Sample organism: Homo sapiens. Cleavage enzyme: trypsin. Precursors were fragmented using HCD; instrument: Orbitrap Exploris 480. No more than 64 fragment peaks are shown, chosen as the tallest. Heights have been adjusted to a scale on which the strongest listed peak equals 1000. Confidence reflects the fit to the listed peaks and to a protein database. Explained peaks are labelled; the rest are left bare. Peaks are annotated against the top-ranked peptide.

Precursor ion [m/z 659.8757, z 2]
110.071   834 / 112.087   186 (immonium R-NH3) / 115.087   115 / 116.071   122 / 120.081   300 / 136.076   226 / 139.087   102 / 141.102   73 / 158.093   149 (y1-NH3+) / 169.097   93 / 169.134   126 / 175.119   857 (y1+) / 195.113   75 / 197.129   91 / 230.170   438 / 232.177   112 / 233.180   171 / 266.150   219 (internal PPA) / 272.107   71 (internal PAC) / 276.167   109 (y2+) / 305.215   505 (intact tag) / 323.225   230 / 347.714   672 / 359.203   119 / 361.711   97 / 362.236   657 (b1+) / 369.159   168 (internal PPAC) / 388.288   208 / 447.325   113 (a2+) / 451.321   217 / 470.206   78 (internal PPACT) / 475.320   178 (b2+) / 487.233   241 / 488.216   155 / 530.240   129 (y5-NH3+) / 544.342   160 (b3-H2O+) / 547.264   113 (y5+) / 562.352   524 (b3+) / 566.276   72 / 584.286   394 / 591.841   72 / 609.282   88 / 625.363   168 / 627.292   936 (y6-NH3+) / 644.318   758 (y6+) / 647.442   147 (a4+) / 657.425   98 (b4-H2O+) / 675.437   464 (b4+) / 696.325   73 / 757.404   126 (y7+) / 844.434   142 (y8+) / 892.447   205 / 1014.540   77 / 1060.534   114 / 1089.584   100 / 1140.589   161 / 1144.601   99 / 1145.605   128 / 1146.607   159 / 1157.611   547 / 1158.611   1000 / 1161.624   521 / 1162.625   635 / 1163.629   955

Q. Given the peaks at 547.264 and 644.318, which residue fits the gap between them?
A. The step is 97.054; proline (P) has residue mass 97.053 and matches it.

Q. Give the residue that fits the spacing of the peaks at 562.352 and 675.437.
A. The distance between the peaks is 113.085, which fits the residue mass of leucine or isoleucine (L/I), 113.084.

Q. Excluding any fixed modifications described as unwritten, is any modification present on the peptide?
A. Yes, list a TMTpro tag on the N-terminus.

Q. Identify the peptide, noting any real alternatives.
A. (tmtpro)-GLSLPPACTR [99%]